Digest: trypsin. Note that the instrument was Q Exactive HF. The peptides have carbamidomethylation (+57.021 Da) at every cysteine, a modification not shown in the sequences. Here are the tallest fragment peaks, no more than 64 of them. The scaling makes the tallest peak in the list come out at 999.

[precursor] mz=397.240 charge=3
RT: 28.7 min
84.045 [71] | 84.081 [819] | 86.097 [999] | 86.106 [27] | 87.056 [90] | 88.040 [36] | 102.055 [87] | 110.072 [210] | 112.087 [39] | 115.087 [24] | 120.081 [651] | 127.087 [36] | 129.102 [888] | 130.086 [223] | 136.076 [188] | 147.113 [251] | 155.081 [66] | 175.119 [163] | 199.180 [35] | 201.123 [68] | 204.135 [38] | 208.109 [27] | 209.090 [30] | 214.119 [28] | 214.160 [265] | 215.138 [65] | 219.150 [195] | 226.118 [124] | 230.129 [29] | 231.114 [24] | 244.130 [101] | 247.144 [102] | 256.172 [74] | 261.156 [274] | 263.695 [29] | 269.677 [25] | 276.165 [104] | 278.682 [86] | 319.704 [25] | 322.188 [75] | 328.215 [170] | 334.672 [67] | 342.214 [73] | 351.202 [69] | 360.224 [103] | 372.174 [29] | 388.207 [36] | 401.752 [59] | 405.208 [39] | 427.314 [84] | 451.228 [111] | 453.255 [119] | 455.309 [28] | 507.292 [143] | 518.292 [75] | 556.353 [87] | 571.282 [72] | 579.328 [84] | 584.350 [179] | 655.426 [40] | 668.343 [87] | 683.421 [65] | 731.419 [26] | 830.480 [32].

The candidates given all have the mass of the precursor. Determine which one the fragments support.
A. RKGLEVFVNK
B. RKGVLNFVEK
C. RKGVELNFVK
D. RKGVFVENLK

The answer is A. Matched b and y ions: 10 for A, 2 for B, 5 for C and 2 for D.

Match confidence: high
Ions assigned: 84.045 Imm-E-H2O; 84.081 Imm-K-NH3; 86.097 Imm-L/I; 87.056 Imm-N; 102.055 Imm-E; 112.087 Imm-R-NH3; 120.081 Imm-F; 129.102 y(1)-H2O; 130.086 y(1)-NH3; 147.113 y(1); 214.119 internal-VN; 219.150 b(4)-H2O++; 244.130 y(2)-NH3; 247.144 internal-VF; 261.156 y(2); 342.214 b(6)++; 360.224 y(3); 427.314 a(4); 453.255 y(8)++; 455.309 b(4); 507.292 y(4); 556.353 a(5); 584.350 b(5); 655.426 a(6); 683.421 b(6); 830.480 b(7)